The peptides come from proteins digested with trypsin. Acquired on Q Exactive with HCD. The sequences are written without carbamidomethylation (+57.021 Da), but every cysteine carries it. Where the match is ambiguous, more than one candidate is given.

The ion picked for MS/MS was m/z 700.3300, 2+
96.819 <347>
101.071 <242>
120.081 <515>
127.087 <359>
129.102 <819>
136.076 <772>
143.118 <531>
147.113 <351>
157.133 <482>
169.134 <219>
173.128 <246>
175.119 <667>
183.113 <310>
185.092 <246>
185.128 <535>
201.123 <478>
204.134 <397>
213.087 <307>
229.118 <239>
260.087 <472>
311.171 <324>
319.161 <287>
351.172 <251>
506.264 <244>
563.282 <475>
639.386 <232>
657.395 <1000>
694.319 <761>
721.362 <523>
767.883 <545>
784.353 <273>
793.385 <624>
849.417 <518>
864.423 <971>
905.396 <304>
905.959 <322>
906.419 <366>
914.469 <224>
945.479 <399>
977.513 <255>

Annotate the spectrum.
y10 = 864.423, y1-H2O = 129.102, imm. Y = 136.076, y8 = 694.319, y9 = 793.385, y7 = 563.282, b3 = 260.087, y2 = 204.134, y1 = 147.113, y11 = 977.513, y6 = 506.264

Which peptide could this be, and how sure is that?
SGDYLAVMGASGSGK
Confidence in the match: firm, 99%

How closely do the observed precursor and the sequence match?
The computed m/z is 700.3297; the error is therefore +0.4 ppm.

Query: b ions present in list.
b3.

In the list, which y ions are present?
y1, y2, y6, y7, y8, y9, y10 and y11.

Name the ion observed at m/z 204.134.
The signal at m/z 204.134 corresponds to y2, namely the last 2 residues (GK), charge 1+.